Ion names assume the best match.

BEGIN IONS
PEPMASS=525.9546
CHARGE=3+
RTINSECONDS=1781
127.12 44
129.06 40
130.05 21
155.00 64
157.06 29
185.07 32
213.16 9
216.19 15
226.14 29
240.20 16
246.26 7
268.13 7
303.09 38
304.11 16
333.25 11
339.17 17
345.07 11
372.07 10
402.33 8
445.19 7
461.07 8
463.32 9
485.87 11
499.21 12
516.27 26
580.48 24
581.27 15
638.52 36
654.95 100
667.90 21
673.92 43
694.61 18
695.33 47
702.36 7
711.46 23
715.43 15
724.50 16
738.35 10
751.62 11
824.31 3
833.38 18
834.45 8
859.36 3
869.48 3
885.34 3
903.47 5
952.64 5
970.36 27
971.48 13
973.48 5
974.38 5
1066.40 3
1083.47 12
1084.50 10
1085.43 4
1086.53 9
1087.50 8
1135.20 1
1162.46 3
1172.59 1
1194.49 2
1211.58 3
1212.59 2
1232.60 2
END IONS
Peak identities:
m/z 654.95: y12^2
m/z 155.00: b2
m/z 127.12: a2
m/z 129.06: y1-H2O
m/z 970.36: y9
m/z 711.46: y13^2
m/z 833.38: y8
m/z 240.20: a3
m/z 715.43: b14^2
m/z 971.48: y9+i
m/z 1083.47: y10
m/z 485.87: y9^2
m/z 333.25: y3
m/z 1084.50: y10+i
m/z 372.07: b7^2
m/z 834.45: y8+i
m/z 461.07: y4
m/z 702.36: y13-H2O^2
m/z 268.13: b3
m/z 1211.58: y11
m/z 1066.40: y10-NH3
m/z 1212.59: y11+i
Peptide candidates:
1. GPLPQIHSTALQGEK (99%)
Modifications: none
Calculated monoisotopic mass: 1574.8417 Da
Precursor mass error: +0.2 ppm
Matched intensity: 43%
Bond coverage: 9 of 14
Order taken from the database: G1-P2, S8-L11, G13-E14

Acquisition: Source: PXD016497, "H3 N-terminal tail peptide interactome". The sample was sourced from Xenopus laevis. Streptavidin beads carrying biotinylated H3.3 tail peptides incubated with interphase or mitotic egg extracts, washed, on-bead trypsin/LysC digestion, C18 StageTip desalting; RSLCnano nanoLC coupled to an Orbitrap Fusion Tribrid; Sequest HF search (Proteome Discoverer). The sample: material: egg extract; extract: biotinylated H3.3 N-terminal tail peptide pull-down, streptavidin beads. The peptides come from proteins digested with trypsin. The technique used to fragment the peptides was HCD. Fragment masses are of low resolution, good to about 0.5 m/z.